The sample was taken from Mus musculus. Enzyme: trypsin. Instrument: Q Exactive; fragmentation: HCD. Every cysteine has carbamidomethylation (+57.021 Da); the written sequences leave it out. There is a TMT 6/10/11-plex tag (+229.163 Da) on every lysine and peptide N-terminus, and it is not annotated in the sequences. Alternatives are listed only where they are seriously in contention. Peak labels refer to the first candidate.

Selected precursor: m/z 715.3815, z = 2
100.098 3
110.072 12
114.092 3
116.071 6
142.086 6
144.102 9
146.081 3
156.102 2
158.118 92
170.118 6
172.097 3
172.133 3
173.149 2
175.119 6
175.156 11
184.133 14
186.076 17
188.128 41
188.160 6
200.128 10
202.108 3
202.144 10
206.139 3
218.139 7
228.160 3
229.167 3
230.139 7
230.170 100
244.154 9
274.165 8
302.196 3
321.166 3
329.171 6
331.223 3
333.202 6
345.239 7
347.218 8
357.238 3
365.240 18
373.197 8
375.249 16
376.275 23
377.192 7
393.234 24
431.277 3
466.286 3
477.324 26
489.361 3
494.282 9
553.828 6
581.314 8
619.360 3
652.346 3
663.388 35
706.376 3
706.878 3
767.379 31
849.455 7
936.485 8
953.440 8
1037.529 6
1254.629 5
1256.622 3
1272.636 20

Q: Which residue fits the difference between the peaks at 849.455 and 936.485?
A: With a residue mass of 87.032, serine (S) matches the gap of 87.030.

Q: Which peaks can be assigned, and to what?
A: 376.28 y1+ +K | 477.32 y2+ +T | 663.39 y4+ +GE | 849.46 y6+ +AD | 936.49 y7+ +S | 1037.53 y8+ +T | 393.23 b1+ +Y | 494.28 b2+ +T | 581.31 b3+ +S | 652.35 b4+ +A | 767.38 b5+ +D | 953.44 b7+ +GE | 365.24 a1+ | 466.29 a2+ | 706.38 parent-H2O++ | 230.17 whole tag | 706.88 parent-H2O++ 13C

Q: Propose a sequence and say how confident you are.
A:
1) YTSADGETK	99%

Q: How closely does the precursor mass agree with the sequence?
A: The deviation from the calculated m/z of 715.3824 is -1.2 ppm.